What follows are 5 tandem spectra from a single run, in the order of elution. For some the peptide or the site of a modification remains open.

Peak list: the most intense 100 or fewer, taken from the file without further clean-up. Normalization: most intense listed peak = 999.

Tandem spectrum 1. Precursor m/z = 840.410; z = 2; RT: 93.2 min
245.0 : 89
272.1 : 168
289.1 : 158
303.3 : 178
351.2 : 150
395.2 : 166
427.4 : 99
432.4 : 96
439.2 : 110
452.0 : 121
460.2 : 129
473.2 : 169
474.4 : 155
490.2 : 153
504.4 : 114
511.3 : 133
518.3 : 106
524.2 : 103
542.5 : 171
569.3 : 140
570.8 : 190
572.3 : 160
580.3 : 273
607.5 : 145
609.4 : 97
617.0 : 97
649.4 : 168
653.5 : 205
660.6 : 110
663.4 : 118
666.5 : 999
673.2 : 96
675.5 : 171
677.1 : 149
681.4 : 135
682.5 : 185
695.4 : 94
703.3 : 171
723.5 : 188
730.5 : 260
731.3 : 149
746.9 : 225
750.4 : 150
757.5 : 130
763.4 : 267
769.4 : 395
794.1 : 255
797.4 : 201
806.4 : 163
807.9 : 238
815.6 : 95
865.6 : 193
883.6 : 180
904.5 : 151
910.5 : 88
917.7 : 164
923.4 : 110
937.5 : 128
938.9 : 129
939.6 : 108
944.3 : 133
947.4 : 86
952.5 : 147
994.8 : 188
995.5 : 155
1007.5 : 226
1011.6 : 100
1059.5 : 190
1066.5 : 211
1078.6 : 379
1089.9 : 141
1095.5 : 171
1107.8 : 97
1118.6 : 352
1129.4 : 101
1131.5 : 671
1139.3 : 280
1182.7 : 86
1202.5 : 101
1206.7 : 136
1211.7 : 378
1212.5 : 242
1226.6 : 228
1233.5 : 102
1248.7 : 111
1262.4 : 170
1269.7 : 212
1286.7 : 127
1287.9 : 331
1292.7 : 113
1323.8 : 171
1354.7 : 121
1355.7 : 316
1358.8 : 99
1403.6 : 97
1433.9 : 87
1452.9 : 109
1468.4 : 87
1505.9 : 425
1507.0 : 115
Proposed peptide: AIVQGPDSDMPPPGE[+14.0157]R (confidence 35%) or another sequence or form (confidence 65%)
Assignments:
666.5	y6
1505.9	b15
1211.7	y11
653.5	a7
797.4	y7
865.6	b9-H2O
883.6	b9
750.4	b8-H2O
569.3	y5
681.4	b7
663.4	b7-H2O
1507.0	b15 iso1

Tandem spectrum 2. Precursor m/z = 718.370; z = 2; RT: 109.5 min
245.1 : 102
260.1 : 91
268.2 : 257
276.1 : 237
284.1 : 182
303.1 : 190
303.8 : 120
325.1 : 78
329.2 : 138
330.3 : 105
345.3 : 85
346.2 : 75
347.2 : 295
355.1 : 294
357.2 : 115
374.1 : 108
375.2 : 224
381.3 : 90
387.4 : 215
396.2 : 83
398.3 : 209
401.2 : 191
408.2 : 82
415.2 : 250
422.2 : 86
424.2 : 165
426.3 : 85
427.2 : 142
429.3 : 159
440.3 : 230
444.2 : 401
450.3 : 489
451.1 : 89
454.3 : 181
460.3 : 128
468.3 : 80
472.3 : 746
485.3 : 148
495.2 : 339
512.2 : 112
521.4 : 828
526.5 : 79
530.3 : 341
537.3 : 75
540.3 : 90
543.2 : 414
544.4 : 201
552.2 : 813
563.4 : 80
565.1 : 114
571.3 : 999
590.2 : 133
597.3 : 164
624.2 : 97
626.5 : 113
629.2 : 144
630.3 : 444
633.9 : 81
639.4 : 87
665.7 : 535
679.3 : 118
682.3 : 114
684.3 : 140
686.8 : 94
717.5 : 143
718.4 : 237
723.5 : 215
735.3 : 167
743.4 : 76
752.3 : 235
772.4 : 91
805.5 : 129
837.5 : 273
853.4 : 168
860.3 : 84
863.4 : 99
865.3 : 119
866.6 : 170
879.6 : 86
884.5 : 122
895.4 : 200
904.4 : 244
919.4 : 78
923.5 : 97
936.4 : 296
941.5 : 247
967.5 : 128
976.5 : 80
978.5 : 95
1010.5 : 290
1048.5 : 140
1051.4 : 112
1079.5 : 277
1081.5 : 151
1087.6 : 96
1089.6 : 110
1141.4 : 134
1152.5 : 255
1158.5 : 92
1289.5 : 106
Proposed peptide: GLLAADE[+14.0157]SIGSC[+57.0215]TK (confidence 65%) or GLLAAD[+14.0157]ESIGSC[+57.0215]TK (confidence 15%) or another sequence or form (confidence 20%)
Assignments under the best match:
552.2	y5
495.2	y4
355.1	b4
1010.5	y9
1152.5	y11
941.5	b10
752.3	y7
398.3	a5
895.4	y8
284.1	b3
735.3	y7-NH3
1081.5	y10
684.3	b7
884.5	b9
1289.5	b13
923.5	b10-H2O
426.3	b5
408.2	b5-H2O or y3
743.4	a8

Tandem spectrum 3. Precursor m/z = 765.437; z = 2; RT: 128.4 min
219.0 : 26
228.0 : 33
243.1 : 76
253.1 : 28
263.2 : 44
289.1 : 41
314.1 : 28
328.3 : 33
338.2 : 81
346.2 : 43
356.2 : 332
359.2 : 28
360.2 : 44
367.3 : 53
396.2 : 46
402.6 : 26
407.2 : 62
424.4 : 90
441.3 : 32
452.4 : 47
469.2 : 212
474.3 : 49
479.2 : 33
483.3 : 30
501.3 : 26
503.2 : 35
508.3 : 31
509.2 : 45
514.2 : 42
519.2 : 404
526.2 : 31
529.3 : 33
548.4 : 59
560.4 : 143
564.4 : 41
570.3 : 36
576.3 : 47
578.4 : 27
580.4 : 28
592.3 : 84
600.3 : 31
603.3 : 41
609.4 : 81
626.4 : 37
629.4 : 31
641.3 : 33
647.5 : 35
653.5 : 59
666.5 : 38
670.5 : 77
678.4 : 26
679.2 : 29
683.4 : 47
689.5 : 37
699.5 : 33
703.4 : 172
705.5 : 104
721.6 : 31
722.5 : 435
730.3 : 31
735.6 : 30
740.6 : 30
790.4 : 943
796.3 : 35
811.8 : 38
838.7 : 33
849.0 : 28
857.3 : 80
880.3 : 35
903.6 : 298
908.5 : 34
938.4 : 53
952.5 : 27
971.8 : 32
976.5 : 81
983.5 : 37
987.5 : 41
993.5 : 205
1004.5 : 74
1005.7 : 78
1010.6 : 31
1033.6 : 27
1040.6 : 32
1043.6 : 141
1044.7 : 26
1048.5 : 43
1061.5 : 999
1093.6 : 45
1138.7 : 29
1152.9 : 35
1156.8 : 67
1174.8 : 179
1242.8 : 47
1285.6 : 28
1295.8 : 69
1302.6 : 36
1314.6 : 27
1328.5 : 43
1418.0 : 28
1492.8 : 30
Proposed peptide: INQIGTISE[+14.0157]SIAAAK (confidence 90%)
Assignments:
1061.5	y11
790.4	y8
722.5	b7-H2O
356.2	b3
903.6	y9
469.2	b4
1174.8	y12
703.4	y7
560.4	y6
1043.6	y11-H2O
338.2	b3-H2O
609.4	b6-H2O
1004.5	y10
509.2	b5-NH3
360.2	y4
987.5	y10-NH3
289.1	y3
1302.6	y13
228.0	b2
328.3	a3
441.3	a4
526.2	b5
508.3	b5-H2O
1285.6	y13-NH3
952.5	b9-H2O
1044.7	y11-H2O iso1

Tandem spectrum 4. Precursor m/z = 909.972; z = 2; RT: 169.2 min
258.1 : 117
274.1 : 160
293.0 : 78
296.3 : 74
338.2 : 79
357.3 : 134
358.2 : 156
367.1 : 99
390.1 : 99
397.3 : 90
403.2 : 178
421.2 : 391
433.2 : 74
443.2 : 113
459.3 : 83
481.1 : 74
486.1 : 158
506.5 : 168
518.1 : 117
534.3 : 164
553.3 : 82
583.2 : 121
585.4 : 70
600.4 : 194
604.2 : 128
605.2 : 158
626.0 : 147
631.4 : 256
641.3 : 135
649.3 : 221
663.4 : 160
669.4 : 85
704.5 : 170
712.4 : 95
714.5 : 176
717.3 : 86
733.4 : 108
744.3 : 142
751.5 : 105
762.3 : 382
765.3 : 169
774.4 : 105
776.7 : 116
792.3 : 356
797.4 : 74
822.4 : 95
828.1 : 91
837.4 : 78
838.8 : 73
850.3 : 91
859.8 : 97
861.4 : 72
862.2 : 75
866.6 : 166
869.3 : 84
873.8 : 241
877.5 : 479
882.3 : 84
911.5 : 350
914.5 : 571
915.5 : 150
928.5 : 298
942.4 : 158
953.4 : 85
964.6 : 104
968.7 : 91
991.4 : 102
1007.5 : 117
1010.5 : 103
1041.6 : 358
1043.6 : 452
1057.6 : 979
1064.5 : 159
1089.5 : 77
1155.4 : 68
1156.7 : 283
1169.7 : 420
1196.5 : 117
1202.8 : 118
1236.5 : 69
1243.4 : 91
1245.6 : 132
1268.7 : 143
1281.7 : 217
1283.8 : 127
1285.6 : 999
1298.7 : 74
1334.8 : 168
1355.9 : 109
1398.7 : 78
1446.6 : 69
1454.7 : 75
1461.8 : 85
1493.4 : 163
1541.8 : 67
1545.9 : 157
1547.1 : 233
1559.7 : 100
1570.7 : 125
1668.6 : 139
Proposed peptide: unidentified

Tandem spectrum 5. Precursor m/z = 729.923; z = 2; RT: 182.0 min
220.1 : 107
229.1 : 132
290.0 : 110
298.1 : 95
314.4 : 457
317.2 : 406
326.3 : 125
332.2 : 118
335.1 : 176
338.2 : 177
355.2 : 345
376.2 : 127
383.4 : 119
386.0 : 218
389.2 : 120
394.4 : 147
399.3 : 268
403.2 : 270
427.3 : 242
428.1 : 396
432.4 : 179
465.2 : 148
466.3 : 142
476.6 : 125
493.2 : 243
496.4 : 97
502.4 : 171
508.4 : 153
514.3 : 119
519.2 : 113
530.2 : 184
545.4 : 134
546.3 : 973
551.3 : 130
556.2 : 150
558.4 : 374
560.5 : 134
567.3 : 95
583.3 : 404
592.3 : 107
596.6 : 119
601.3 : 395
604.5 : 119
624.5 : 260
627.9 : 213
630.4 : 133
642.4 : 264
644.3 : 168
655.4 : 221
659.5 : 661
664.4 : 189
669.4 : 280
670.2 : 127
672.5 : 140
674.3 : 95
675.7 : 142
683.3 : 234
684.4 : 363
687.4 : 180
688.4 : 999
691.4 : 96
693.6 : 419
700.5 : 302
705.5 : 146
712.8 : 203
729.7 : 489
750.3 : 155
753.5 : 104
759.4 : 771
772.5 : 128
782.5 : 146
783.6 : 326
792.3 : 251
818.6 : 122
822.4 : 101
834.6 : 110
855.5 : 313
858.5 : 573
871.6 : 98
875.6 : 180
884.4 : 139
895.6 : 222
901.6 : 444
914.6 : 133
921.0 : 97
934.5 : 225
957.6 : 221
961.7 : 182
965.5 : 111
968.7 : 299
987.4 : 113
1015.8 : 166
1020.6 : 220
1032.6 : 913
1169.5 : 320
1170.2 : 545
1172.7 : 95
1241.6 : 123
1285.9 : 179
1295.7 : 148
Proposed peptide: TVIIMELINN[+0.9840]VAK (confidence 95%)
Assignments:
546.3	y5
1032.6	y9
659.5	y6
314.4	b3
901.6	y8
317.2	y3
558.4	b5
399.3	a4
642.4	y6-NH3
427.3	b4
895.6	b8-H2O
687.4	b6
432.4	y4
782.5	b7-H2O
772.5	y7

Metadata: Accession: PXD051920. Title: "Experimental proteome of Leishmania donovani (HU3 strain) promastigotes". The origin of the sample is Leishmania donovani. Conditions of this sample: strain: HU3; material: promastigote cells; time: mid-logarithmic growth phase; medium: RPMI with 10% fetal bovine serum and hemin. Peptides were produced with trypsin as the protease. The instrument was LTQ Orbitrap Velos. Fragment m/z values are accurate only to about 0.5.